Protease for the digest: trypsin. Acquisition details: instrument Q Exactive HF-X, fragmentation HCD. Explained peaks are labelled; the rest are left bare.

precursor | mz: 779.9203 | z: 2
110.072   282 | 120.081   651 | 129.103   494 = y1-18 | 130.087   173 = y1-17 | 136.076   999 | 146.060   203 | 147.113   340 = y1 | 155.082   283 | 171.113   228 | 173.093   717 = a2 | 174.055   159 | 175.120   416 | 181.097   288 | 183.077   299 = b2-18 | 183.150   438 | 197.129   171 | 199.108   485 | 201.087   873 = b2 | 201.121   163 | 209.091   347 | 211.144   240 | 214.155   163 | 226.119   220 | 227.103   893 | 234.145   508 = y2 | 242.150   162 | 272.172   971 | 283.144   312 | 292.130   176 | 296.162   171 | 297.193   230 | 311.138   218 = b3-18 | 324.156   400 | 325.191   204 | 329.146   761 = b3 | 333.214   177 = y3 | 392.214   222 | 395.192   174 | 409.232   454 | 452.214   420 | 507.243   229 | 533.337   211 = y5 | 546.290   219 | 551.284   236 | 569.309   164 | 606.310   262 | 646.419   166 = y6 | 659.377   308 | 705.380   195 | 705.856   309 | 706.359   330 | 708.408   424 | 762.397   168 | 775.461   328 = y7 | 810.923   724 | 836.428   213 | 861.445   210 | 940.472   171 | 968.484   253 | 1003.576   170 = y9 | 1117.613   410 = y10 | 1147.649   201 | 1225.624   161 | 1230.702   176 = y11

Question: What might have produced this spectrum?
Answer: AEQLNDIELSLVSK 99%
Probable co-eluting peptide: EALMTTVHAM[+15.9949]TATQMVVDGTSK, charge 3, m/z 780.04; its peaks: 392.214: y4; 507.243: y5; 606.310: y6; 705.380: y7